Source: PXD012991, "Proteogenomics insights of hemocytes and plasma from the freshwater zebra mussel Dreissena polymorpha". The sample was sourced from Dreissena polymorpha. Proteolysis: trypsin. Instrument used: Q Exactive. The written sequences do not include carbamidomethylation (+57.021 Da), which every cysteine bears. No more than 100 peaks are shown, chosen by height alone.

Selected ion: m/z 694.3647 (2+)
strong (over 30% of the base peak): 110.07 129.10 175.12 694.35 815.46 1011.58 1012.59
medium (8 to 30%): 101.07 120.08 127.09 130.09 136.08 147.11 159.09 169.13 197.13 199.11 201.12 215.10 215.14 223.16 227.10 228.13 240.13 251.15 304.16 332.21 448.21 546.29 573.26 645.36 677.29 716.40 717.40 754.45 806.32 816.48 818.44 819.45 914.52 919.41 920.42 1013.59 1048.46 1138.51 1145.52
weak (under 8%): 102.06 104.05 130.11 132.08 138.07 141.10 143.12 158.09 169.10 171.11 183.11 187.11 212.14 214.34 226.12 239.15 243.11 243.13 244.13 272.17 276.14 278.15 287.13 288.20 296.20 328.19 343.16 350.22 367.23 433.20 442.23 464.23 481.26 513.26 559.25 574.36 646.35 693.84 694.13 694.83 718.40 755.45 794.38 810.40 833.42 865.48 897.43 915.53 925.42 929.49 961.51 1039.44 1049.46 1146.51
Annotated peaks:
147.11 → y1+
574.36 → y5+
818.44 → y7+
215.10 → b2+
328.19 → b3+
442.23 → b4+
129.10 → y1-H2O+
130.09 → y1-NH3+
754.45 → y7-CH4SO+
929.49 → y8-NH3+
187.11 → a2+
101.07 → imm Q
104.05 → imm M
130.11 → y1-H2O+ isotope
755.45 → y7-CH4SO+ isotope
819.45 → y7+ isotope
Peptide matches:
#1 VDLNQPM[Oxidation]SQVLK | fairly confident
Formula: C59H102N16O20S
Calculated mass: 1386.7177 Da
Mass error: -2.1 ppm
Share of listed intensity explained: 23%
Measured neutral mass: 1386.715 Da